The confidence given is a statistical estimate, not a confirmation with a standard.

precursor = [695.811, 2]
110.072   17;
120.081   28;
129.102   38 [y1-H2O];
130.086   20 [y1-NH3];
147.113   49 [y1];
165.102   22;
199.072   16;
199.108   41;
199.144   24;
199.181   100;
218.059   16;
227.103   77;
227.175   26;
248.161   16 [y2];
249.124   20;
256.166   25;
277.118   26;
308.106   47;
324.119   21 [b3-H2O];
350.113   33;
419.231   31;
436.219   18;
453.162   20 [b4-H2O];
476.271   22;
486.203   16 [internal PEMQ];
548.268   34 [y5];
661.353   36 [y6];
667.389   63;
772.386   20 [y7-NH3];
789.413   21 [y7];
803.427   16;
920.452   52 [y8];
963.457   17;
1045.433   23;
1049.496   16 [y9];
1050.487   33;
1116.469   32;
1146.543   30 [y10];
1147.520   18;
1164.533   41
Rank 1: EDPEMQIEGNTK, probability 99%
Modified residues: none
Elemental formula: C56H91N15O24S
Calculated mass: 1389.6082 Da
Organism: Spodoptera frugiperda
Order taken from the database: E1-D2, E8-N10

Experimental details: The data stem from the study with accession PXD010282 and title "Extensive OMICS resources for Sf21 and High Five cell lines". The study's record names Spodoptera frugiperda and Trichoplusia ni. Sample details: strain: Sf21; material: cells; extract: tryptic peptides, high pH reversed-phase prefractionated; method: MaxQuant Andromeda peak list, HCD FTMS. The peptides result from digestion with trypsin. Multiply charged fragments may be listed at their singly charged m/z, since the data were charge-deconvoluted.